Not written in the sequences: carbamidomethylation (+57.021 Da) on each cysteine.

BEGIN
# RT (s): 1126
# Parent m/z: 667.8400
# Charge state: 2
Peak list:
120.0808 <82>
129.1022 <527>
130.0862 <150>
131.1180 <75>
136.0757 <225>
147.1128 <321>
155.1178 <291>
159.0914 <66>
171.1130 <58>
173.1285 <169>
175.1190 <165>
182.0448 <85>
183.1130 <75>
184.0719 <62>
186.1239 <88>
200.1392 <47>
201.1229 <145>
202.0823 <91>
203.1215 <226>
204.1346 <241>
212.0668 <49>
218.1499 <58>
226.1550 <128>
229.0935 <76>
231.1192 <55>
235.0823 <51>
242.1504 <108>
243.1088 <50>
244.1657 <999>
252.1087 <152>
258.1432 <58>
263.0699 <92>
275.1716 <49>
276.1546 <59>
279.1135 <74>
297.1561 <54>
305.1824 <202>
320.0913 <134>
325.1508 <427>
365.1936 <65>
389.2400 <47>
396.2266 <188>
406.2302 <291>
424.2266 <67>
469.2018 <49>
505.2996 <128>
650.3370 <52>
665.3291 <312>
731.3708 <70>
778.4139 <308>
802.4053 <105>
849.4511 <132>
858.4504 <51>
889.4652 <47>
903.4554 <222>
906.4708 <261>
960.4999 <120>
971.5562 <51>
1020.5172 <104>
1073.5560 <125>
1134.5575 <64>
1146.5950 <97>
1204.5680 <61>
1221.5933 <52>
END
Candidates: {"LSNNGALCVTTGK": "moderate", "LSNNGAICVTTGK": "very weak"}
Assignments for the leading candidate: {"y1-H2O": 129.1022, "y1": 147.1128, "y6": 665.3291, "y7": 778.4139, "y4": 406.2302, "y9": 906.4708, "y2": 204.1346, "y3": 305.1824, "a2": 173.1285, "y1-NH3": 130.0862, "b2": 201.1229, "y8": 849.4511, "y5": 505.2996, "GAL internal": 242.1504, "y10": 1020.5172, "y2-H2O": 186.1239, "b2-H2O": 183.1130, "y11": 1134.5575, "y12-NH3": 1204.5680, "b3-H2O": 297.1561, "y12": 1221.5933, "NGA internal": 243.1088, "b5-NH3": 469.2018}

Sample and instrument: The protein sample was treated with trypsin for digestion. Acquired on Q Exactive HF with HCD.